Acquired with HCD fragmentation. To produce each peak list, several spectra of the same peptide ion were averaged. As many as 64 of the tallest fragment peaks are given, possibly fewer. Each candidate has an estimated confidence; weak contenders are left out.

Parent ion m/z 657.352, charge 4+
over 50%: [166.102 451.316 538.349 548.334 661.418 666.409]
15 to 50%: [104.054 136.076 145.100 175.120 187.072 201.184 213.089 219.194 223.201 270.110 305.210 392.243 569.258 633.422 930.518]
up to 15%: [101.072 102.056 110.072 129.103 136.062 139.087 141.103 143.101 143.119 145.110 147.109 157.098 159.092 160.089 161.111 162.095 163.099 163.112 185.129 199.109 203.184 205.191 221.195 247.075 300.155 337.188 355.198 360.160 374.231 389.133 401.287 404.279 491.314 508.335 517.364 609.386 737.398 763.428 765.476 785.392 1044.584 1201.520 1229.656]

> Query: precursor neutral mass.
Result 2625.379 Da; calc: (m/z − 1.00728) × 4.

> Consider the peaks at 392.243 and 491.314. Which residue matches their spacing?
Gap 99.071: valine (V), residue mass 99.068.

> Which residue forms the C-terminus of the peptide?
K, that is, lysine.

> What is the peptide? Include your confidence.
* (itraq8)-SVGLPDGLADMLADSDVGASK(itraq8) (confident)

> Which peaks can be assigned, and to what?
[(104.054, "imm(M)"), (129.103, "VG-CO internal"), (157.098, "VG internal"), (185.129, "LA internal"), (187.072, "AD internal"), (213.089, "PD internal"), (247.075, "DM internal"), (270.110, "PDG internal"), (300.155, "LAD internal"), (305.210, "whole tag"), (360.160, "DML internal"), (389.133, "ADSD internal"), (392.243, "b1"), (451.316, "y1"), (491.314, "b2"), (538.349, "y2"), (548.334, "b3"), (569.258, "PDGLAD internal"), (609.386, "y3"), (633.422, "a4"), (661.418, "b4"), (666.409, "y4"), (765.476, "y5"), (930.518, "b7"), (1229.656, "b10")]

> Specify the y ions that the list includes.
y1, y2, y3, y4 and y5.